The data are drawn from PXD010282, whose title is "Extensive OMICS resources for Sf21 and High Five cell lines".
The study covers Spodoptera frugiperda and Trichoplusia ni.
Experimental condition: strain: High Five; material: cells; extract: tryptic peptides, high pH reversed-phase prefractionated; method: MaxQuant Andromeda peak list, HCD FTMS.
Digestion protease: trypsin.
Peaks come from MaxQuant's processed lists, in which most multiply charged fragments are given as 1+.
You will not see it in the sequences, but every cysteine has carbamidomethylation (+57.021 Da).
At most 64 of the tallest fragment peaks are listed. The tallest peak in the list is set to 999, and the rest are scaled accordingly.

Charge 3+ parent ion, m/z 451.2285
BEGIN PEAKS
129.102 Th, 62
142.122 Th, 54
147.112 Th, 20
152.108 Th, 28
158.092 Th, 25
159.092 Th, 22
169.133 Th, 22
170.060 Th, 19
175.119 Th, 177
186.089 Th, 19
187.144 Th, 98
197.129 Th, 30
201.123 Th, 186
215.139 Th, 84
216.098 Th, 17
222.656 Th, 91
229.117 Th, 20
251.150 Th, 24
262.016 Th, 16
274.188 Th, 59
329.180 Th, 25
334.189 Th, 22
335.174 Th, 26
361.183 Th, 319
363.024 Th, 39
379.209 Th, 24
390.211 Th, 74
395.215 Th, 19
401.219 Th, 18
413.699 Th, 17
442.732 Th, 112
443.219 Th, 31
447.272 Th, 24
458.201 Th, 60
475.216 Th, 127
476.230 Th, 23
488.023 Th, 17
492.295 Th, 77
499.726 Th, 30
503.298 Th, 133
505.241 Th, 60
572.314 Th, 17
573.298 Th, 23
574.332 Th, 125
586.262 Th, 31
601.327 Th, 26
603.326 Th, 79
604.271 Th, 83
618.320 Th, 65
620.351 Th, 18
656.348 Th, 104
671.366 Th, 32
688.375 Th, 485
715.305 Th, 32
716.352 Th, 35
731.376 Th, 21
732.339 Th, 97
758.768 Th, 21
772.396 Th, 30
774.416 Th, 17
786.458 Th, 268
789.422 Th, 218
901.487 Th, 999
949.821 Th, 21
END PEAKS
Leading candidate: QLHLQQENGER
P(correct): 99%
Other contenders: none
Mods: none | Theoretical neutral mass: 1350.6640 Da | Precursor mass error: -0.3 ppm | Bonds covered: 6 of 10 | Observed mass: 1350.664 Da
Identified fragments: {"y1-NH3": 158.092, "y1": 175.119, "y3": 361.183, "b3": 379.209, "y4-NH3": 458.201, "b4": 492.295, "y5-H2O": 586.262, "b5-NH3": 603.326, "y5": 604.271, "b5": 620.351, "y6-NH3": 715.305, "b6-NH3": 731.376, "y6": 732.339}